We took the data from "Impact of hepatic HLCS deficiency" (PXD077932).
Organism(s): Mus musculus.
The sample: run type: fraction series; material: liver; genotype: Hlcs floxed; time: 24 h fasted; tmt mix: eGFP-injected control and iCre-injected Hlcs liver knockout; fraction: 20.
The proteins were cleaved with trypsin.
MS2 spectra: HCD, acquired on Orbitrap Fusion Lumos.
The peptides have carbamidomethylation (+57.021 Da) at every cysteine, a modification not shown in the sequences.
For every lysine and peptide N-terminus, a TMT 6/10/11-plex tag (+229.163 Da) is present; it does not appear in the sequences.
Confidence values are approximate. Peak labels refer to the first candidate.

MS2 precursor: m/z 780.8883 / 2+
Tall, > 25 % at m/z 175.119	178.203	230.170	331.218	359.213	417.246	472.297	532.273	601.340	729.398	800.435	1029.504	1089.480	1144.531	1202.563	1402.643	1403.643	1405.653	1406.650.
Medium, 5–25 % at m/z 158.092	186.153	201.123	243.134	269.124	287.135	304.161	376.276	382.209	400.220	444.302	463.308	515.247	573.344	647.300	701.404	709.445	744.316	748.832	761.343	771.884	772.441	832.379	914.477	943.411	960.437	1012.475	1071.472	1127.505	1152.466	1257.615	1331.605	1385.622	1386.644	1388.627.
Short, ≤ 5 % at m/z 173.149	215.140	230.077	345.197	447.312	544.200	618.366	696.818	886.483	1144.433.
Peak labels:
158.092 → y1-17
175.119 → y1
215.140 → int LE-28
230.077 → int ND
230.170 → tag ion
243.134 → int LE
287.135 → y2-17
304.161 → y2
331.218 → a1
359.213 → b1
400.220 → y3-17
417.246 → y3
444.302 → a2
472.297 → b2
515.247 → y4-17
532.273 → y4
573.344 → a3
601.340 → b3
647.300 → y5
701.404 → a4
729.398 → b4
744.316 → y6-17
761.343 → y6
771.884 → p-18^2+
772.441 → a5
800.435 → b5
832.379 → y7
886.483 → a6
914.477 → b6
943.411 → y8-17
960.437 → y8
1012.475 → b7-17
1029.504 → b7
1071.472 → y9-18
1089.480 → y9
1127.505 → b8-17
1144.531 → b8
1202.563 → y10
1257.615 → b9
Top candidate: ELEQANDDLER (prob. 99%)
Elemental formula: C61[13C]4H106N17[15N]O26 | Mass error: -0.6 ppm | Explained intensity: 70% | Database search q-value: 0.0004